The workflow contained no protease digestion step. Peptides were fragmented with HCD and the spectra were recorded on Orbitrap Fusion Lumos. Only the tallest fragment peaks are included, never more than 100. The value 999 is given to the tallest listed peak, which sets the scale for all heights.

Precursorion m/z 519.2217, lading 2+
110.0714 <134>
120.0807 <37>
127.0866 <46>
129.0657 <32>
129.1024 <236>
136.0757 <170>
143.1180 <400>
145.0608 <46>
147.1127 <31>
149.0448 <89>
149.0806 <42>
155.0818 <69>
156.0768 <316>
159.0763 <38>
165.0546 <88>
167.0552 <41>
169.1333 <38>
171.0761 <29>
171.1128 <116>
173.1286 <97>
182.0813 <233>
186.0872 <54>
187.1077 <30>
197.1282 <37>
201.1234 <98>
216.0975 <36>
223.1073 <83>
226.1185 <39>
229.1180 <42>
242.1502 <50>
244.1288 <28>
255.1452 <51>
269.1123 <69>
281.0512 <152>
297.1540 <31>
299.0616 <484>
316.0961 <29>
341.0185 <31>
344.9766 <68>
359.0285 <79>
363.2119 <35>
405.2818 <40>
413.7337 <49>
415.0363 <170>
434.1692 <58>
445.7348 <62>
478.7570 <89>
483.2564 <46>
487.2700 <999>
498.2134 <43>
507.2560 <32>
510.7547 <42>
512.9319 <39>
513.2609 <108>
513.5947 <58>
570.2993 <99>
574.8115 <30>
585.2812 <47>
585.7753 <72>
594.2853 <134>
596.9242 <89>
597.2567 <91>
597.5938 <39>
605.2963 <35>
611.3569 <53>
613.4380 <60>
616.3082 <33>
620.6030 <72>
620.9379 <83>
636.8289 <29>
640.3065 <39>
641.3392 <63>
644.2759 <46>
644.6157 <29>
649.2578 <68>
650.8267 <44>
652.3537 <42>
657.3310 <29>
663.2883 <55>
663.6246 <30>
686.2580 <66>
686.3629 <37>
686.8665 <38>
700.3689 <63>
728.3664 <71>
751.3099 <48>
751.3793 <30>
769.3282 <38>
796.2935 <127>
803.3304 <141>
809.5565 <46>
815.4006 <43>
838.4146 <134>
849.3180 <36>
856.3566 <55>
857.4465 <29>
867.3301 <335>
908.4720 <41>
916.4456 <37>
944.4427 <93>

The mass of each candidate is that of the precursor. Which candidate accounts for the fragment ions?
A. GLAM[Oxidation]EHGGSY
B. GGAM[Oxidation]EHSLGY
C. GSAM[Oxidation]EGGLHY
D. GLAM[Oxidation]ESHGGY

Final answer: A, GLAM[Oxidation]EHGGSY.

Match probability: 0.99
Marked peaks: a2+ 143.1180, y8+ 867.3301, y1+ 182.0813, immonium Y 136.0757, y8-CH4SO+ 803.3304, immonium H 110.0714, y7+ 796.2935, b2+ 171.1128, y2+ 269.1123, y6+ 649.2578, y8++ 434.1692, b9+ 856.3566, b3+ 242.1502, b8+ 769.3282, y8-H2O+ 849.3180
Looks chimeric with: QDRISGASEKDIVH/3 at m/z 518.93, with y1+ 156.0768, y2+ 255.1452, y4+ 483.2564, b6+ 657.3310, b7+ 728.3664, b8+ 815.4006, b9+ 944.4427